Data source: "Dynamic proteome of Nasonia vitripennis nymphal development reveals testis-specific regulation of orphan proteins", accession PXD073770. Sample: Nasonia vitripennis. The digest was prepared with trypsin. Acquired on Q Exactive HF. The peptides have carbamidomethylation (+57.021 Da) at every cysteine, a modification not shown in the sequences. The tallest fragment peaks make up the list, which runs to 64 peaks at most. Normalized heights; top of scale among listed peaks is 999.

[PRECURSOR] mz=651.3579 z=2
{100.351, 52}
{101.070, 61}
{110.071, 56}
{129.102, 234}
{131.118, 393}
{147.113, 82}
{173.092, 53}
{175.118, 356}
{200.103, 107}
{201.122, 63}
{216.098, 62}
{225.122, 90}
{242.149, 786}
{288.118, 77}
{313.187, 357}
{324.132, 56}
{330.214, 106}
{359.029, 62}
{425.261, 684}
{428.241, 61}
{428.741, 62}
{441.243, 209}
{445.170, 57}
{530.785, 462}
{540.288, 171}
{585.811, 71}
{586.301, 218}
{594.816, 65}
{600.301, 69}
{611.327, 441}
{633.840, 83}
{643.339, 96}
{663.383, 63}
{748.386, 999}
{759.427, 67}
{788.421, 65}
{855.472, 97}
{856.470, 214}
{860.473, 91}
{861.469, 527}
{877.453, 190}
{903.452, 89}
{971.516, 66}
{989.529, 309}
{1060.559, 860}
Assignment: LQAQIHADHLR
Confidence in the match: 0.99
PTMs: none; Monoisotopic mass: 1300.7000 Da; Matched intensity: 76%; Backbone bonds with an ion: 9 of 10; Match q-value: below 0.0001; Protein match: MICOS complex subunit MIC60 (100123668, A0A7M7LUE4); Residues: 477-487; Neutral mass: 1300.701 Da; Order not fixed by the main ion series: H9-L10
Fragment annotation:
{100.351, 52} = n/a
{101.070, 61} = immonium Q
{110.071, 56} = immonium H
{129.102, 234} = n/a
{131.118, 393} = n/a
{147.113, 82} = n/a
{173.092, 53} = n/a
{175.118, 356} = y(1)
{200.103, 107} = internal QA
{201.122, 63} = n/a
{216.098, 62} = n/a
{225.122, 90} = b(2)-NH3
{242.149, 786} = b(2)
{288.118, 77} = n/a
{313.187, 357} = b(3)
{324.132, 56} = internal HAD
{330.214, 106} = n/a
{359.029, 62} = n/a
{425.261, 684} = y(3)
{428.241, 61} = n/a
{428.741, 62} = n/a
{441.243, 209} = b(4)
{445.170, 57} = n/a
{530.785, 462} = y(9)++
{540.288, 171} = y(4)
{585.811, 71} = y(10)-H2O++
{586.301, 218} = y(10)-NH3++
{594.816, 65} = y(10)++
{600.301, 69} = n/a
{611.327, 441} = y(5)
{633.840, 83} = n/a
{643.339, 96} = n/a
{663.383, 63} = n/a
{748.386, 999} = y(6)
{759.427, 67} = n/a
{788.421, 65} = n/a
{855.472, 97} = n/a
{856.470, 214} = n/a
{860.473, 91} = n/a
{861.469, 527} = y(7)
{877.453, 190} = b(8)
{903.452, 89} = n/a
{971.516, 66} = y(8)-H2O
{989.529, 309} = y(8)
{1060.559, 860} = y(9)